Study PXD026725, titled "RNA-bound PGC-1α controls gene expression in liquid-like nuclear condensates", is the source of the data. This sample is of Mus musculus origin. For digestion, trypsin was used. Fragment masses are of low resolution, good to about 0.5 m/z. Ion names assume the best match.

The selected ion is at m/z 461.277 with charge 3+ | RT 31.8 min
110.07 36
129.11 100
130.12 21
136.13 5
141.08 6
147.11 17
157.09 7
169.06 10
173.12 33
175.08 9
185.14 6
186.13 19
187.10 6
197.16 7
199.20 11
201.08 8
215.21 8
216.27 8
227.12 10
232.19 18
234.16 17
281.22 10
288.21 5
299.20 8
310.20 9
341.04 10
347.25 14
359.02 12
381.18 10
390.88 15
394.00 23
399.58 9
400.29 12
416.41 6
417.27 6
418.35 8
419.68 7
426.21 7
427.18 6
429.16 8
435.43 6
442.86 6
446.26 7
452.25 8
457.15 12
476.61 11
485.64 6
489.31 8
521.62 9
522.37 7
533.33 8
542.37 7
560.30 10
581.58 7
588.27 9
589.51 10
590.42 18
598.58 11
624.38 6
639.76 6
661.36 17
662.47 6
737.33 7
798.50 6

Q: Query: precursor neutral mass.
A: Neutral mass = 3 × (m/z − 1.00728) = 1380.809 Da.

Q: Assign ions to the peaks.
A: 110.07 (imm(H)); 129.11 (y1-H2O); 147.11 (y1); 169.06 (b2-NH3); 186.13 (b2); 234.16 (y2); 281.22 (b3-H2O); 299.20 (b3); 347.25 (y3); 390.88 (y8-H2O++); 399.58 (y8++ or y12+++); 418.35 (y4); 435.43 (y9++); 489.31 (y5); 560.30 (y6); 661.36 (y7); 662.47 (y7 isotope); 798.50 (y8)

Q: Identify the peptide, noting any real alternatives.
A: GKLLTAHTAAALSK
Confidence in the match: high, 99%
Other possibilities: -